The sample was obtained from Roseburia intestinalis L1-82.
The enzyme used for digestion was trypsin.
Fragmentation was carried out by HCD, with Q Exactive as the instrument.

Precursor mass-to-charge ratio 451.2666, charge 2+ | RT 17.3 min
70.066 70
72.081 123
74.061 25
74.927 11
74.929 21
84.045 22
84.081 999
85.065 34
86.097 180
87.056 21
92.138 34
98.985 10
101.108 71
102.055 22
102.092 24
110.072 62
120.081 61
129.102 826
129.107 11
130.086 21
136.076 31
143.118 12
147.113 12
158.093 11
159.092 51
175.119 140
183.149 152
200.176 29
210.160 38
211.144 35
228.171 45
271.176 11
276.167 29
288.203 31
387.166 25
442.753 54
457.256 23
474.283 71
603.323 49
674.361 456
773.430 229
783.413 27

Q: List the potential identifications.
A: KVAEWLR
Match confidence: confident

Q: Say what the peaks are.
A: 72.081 = imm. V; 84.045 = imm. E-H2O; 84.081 = imm. K-NH3; 86.097 = imm. L/I; 101.108 = a1; 102.055 = imm. E; 158.093 = y1-NH3; 159.092 = imm. W; 175.119 = y1; 200.176 = a2; 210.160 = b2-H2O; 211.144 = b2-NH3; 228.171 = b2; 271.176 = y2-NH3; 288.203 = y2; 387.166 = internal AEW; 442.753 = p-NH3++; 457.256 = y3-NH3; 474.283 = y3; 603.323 = y4; 674.361 = y5; 773.430 = y6

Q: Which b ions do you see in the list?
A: b2.

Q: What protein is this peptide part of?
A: Cys/Met metabolism PLP-dependent enzyme (mccB, C7GD73), residues 274 to 280.

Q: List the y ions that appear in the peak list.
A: y1, y2, y3, y4, y5 and y6.

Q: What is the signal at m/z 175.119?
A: m/z 175.119 is due to y1, that is, the last residue (R), charge 1+.